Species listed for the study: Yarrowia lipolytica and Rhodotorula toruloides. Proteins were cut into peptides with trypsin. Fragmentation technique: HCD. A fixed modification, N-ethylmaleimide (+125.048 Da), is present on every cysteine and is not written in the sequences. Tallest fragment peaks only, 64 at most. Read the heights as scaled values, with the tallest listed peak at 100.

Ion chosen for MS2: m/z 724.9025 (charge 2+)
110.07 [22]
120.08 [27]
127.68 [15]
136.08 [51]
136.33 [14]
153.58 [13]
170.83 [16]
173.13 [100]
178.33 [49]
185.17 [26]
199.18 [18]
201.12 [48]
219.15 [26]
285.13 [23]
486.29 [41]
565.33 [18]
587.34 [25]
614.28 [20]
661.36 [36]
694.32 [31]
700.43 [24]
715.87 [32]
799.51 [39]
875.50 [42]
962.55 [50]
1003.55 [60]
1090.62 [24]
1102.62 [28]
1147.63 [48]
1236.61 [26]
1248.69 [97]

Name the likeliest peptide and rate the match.
TVTGGAYVITPELK (confident, 99%)

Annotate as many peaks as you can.
imm(Y) (136.08) | a2 (173.13) | b2 (201.12) | y4 (486.29) | y5 (587.34) | y6 (700.43) | y8 (962.55) | y10 (1090.62) | y11 (1147.63) | y12 (1248.69)